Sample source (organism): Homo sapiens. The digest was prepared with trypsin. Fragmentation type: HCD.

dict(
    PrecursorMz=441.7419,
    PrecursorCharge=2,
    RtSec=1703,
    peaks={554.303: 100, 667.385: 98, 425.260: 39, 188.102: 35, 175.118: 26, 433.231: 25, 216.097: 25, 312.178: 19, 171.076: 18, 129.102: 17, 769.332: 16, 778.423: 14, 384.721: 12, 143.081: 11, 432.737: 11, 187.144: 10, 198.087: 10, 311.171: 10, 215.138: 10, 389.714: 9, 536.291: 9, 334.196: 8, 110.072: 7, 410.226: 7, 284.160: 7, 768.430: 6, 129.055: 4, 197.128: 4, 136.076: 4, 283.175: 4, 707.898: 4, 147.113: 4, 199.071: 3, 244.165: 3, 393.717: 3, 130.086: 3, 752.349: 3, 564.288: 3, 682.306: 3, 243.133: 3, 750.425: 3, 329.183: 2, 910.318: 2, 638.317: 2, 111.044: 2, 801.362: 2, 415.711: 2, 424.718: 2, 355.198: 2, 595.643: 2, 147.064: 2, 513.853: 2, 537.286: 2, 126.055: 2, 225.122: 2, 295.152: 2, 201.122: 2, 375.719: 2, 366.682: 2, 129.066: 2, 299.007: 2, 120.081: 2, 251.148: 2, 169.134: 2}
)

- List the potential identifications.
  NTLQ(deam)LHR (0.99)

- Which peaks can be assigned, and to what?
  y1 at 175.118, y2 at 312.178, y3 at 425.260, y4 at 554.303, y5 at 667.385, y5²⁺ at 334.196, y6 at 768.430, y6²⁺ at 384.721, b2 at 216.097, b3 at 329.183, y2-NH3 at 295.152, y4-H2O at 536.291, y6-H2O at 750.425, y6-H2O²⁺ at 375.719, b2-H2O at 198.087, b2-NH3 at 199.071, b3-H2O at 311.171, a2 at 188.102, prec-H2O²⁺ at 432.737, prec-NH3²⁺ at 433.231, int. TL-CO at 187.144, int. TL-H2O at 197.128, int. TL at 215.138, int. LQ(deam) at 243.133, int. LH at 251.148, Imm-H at 110.072

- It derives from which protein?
  Large ribosomal subunit protein eL15 (RPL15, P61313), residues 196 to 202.

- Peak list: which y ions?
  y1, y2, y3, y4, y5 and y6.

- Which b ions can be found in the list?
  b2 and b3.

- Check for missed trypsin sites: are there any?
  Missed cleavages: none.